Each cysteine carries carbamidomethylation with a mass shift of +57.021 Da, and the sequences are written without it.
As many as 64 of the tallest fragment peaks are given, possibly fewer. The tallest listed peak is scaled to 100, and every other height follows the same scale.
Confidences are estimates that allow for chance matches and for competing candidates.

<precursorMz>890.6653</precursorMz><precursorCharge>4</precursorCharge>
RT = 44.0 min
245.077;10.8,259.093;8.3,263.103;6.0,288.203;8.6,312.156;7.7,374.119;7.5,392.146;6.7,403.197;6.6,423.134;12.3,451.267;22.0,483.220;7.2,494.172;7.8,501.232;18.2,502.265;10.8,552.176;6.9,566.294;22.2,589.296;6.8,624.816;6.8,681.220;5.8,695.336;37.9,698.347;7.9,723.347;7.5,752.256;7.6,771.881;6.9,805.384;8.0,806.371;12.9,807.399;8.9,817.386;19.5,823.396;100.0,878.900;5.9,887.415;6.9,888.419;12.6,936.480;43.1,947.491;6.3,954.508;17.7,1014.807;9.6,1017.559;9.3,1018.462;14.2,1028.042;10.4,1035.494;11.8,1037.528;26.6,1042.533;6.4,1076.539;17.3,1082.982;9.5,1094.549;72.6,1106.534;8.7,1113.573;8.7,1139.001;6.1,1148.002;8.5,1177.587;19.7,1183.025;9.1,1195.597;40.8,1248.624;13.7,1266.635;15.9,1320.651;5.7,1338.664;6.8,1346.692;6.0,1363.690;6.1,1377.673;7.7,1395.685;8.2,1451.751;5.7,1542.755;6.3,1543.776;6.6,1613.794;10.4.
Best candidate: LNGTDPEDVIRNAFACFDEEATGTIQEDYLR (prob. 99%)
Mods: only the fixed ones
Molecular formula: C152H231N41O56S
Calculated monoisotopic mass: 3558.6209 Da
Matched intensity: 77%
Order taken from the database: L1-D5, P6-A13, F17-D18, L30-R31
Ion assignments:
245.077;10.8 [ED internal],259.093;8.3 [EE internal],263.103;6.0 [FD internal],288.203;8.6 [y2],312.156;7.7 [n/a],374.119;7.5 [DEE internal],392.146;6.7 [FDE internal],403.197;6.6 [y6-18^2+],423.134;12.3 [CFD internal],451.267;22.0 [y3],483.220;7.2 [b5-18],494.172;7.8 [ACFD internal],501.232;18.2 [b5],502.265;10.8 [n/a],552.176;6.9 [CFDE internal],566.294;22.2 [y4],589.296;6.8 [y10-18^2+],624.816;6.8 [y11-18^2+],681.220;5.8 [n/a],695.336;37.9 [y5],698.347;7.9 [b13^2+],723.347;7.5 [n/a],752.256;7.6 [n/a],771.881;6.9 [b14^2+],805.384;8.0 [y6-18],806.371;12.9 [y6-17],807.399;8.9 [b15^2+],817.386;19.5 [n/a],823.396;100.0 [y6],878.900;5.9 [b16-17^2+],887.415;6.9 [b16^2+],888.419;12.6 [n/a],936.480;43.1 [y7],947.491;6.3 [n/a],954.508;17.7 [n/a],1014.807;9.6 [n/a],1017.559;9.3 [n/a],1018.462;14.2 [b18^2+],1028.042;10.4 [n/a],1035.494;11.8 [n/a],1037.528;26.6 [y8],1042.533;6.4 [n/a],1076.539;17.3 [y9-18],1082.982;9.5 [b19^2+],1094.549;72.6 [y9],1106.534;8.7 [n/a],1113.573;8.7 [n/a],1139.001;6.1 [b20-17^2+],1148.002;8.5 [n/a],1177.587;19.7 [y10-18],1183.025;9.1 [b21^2+],1195.597;40.8 [y10],1248.624;13.7 [y11-18],1266.635;15.9 [y11],1320.651;5.7 [n/a],1338.664;6.8 [n/a],1346.692;6.0 [n/a],1363.690;6.1 [n/a],1377.673;7.7 [b13-18],1395.685;8.2 [b13],1451.751;5.7 [n/a],1542.755;6.3 [b14],1543.776;6.6 [n/a],1613.794;10.4 [b15].

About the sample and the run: Source organism: Homo sapiens. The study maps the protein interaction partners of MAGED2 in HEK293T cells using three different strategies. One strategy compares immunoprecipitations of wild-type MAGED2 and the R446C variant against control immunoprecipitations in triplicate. Experimental condition: strain: HEK293T; material: cells; treatment: MAGED2 R446C bait; genotype: MAGED2 R446C. Proteins were proteolysed with trypsin. Fragmentation: HCD.